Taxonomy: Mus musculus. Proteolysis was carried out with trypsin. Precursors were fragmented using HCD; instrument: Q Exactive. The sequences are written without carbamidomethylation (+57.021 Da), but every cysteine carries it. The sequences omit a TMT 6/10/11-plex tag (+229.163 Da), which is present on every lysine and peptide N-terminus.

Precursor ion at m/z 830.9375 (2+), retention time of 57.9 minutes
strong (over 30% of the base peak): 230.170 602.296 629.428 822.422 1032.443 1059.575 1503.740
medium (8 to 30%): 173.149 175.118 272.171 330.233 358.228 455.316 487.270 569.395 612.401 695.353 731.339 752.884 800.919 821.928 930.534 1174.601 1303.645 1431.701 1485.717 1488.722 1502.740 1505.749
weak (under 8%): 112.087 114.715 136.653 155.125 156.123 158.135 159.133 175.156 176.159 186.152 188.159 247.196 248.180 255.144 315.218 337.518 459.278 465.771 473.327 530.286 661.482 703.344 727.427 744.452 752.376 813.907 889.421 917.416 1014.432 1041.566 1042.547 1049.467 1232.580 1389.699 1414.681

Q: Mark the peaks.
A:
ion	m/z
y1	175.12
y2	272.17
y3	629.43
y4	744.45
y5	930.53
y5++	465.77
y6	1059.58
y6++	530.29
y7	1174.60
y8	1303.65
b1	358.23
b2	487.27
b3	602.30
b4	731.34
b5	917.42
b6	1032.44
b7	1389.70
b7++	695.35
y2-NH3	255.14
y3-NH3	612.40
y4-NH3	727.43
y6-H2O	1041.57
y6-NH3	1042.55
b6-H2O	1014.43
a1	330.23
a2	459.28
a4	703.34
a5	889.42
parent-H2O++	821.93
parent-NH3++	822.42
internal KP	455.32
R-NH3 immonium	112.09
tag ion	230.17

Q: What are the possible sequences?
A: QEDEWDKPR
Estimated confidence: 99%

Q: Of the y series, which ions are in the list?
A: y1, y2, y3, y4, y5, y6, y7 and y8.

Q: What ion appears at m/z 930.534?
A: What appears at m/z 930.534 is y5, namely the last 5 residues (WDKPR), charge 1+.

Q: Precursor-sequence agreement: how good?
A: By calculation the m/z is 830.9384, which means an error of -1.1 ppm.